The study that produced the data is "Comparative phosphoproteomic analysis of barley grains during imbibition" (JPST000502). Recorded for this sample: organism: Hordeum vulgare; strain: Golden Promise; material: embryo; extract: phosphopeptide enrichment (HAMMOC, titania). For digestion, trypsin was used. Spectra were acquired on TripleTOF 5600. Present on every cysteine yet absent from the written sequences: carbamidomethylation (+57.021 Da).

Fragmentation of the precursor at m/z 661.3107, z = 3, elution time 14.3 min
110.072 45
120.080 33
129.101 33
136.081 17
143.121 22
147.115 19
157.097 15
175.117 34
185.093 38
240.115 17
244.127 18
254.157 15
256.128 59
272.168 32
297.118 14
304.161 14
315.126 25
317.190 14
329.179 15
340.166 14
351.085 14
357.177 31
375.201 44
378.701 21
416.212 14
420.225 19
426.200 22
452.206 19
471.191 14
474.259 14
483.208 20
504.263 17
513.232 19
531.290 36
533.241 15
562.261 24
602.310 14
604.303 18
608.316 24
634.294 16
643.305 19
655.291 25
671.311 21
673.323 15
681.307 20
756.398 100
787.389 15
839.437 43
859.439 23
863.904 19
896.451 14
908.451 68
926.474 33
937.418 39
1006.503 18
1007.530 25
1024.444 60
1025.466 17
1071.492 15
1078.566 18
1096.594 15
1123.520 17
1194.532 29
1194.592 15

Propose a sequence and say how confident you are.
(+42.01)-AAATSSSAVAVST(+79.97)PQGVAER 0.98

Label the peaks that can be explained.
a2 at 157.097, y1 at 175.117, b2 at 185.093, internal-AAT at 244.127, b3 at 256.128, y2 at 304.161, a4 at 329.179, b4 at 357.177, y3 at 375.201, y7^2 at 378.701, y8-98^2 at 420.225, b5-18 at 426.200, y4 at 474.259, b6-18 at 513.232, y5 at 531.290, y10^2 at 562.261, b8-18 at 671.311, y7 at 756.398, y8-98 at 839.437, y17^2 at 863.904, y9-98 at 926.474, y8 at 937.418, y9 at 1024.444, y11-98 at 1096.594, y10 at 1123.520, y11 at 1194.532

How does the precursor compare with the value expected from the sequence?
Taking 661.3124 as the calculated m/z, the error equals -2.6 ppm.

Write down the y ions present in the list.
y1, y2, y3, y4, y5, y7, y8, y9, y10, y11 and y17.

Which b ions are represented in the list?
b2, b3 and b4.

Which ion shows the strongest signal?
The peak at m/z 756.398 comes from y7, that is, the last 7 residues (PQGVAER), charge 1+.